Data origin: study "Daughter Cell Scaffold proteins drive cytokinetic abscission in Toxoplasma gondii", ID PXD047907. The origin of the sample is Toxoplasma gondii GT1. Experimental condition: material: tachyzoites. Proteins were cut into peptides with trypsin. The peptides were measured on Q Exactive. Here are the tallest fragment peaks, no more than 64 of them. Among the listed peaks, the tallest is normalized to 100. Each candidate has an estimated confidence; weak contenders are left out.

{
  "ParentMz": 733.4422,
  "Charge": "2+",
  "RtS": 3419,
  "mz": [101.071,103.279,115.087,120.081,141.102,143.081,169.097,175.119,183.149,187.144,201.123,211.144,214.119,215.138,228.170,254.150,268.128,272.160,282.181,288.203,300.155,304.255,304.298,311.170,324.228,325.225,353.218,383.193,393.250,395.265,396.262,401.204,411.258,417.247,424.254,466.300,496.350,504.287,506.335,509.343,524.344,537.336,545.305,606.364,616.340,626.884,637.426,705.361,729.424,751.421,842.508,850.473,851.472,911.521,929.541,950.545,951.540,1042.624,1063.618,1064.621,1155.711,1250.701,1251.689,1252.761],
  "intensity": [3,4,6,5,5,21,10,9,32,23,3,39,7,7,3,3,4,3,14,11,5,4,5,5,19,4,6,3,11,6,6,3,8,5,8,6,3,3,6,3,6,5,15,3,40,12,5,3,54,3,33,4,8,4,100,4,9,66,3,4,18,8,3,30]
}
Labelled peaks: y1 175.119 | y2 288.203 | y3 417.247 | y4 545.305 | y5 616.340 | y6 729.424 | y7 842.508 | y8 929.541 | y9 1042.624 | y10 1155.711 | y11 1252.761 | y11^2 626.884 | b2 143.081 | b3 214.119 | b4 311.170 | b5 424.254 | b6 537.336 | b7-18 606.364 | a2 115.087 | a5 396.262 | a6 509.343 | int. AP-28 141.102 | int. AP 169.097 | int. PL-28 183.149 | int. LS 201.123 | int. PL 211.144 | int. APL 282.181 | int. PLL 324.228 | int. AAPL 353.218 | int. APLL 395.265 | int. PLLS 411.258 | int. PLLSL 524.344 | int. PLLSLI 637.426 | Q immonium 101.071
Putative peptide: AAAPLLSLIAQELR, probability 0.99
Molecular formula: C66H116N18O19
Theoretical neutral mass: 1464.8664 Da
Precursor error: +2.3 ppm
Intensity explained: 79%
Bond coverage: 12 of 13
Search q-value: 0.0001
From protein: aspartyl aminopeptidase (TGGT1_297970, S7UJV5)
Order not fixed by the main ion series: none